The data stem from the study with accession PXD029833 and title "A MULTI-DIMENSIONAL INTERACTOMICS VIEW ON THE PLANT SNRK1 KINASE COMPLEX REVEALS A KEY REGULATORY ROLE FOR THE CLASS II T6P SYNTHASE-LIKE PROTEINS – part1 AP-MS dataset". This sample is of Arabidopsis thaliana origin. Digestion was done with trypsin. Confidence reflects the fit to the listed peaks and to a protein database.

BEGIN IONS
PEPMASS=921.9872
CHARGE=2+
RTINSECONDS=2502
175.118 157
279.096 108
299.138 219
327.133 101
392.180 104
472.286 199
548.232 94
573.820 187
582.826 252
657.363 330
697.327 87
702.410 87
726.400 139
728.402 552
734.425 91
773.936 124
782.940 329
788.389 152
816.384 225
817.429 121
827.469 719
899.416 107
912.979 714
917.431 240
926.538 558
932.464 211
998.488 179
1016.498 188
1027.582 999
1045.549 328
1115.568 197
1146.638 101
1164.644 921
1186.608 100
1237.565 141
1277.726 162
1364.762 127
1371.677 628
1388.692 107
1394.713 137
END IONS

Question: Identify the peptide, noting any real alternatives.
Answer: YDLSSLHTVVAGGAPLSR
ID confidence: 0.99

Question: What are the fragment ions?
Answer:
y(11): 1027.58
y(12): 1164.64
y(9): 827.47
p-H2O^2+: 912.98
b(14): 1371.68
y(10): 926.54
y(8): 728.40
y(7): 657.36
y(16)^2+: 782.94
y(12)^2+: 582.83
b(8): 917.43
b(7): 816.38
y(4): 472.29
b(10): 1115.57
b(9): 1016.50
y(12)-H2O^2+: 573.82
b(9)-H2O: 998.49
y(13): 1277.73
y(1): 175.12
a(7): 788.39
y(15)^2+: 726.40
y(14): 1364.76
y(16)-H2O^2+: 773.94
b(2): 279.10
b(8)-H2O: 899.42
b(3): 392.18
y(12)-H2O: 1146.64
b(11): 1186.61
b(5)-H2O: 548.23

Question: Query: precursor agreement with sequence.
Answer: Computed m/z 921.9891, giving -2.0 ppm error.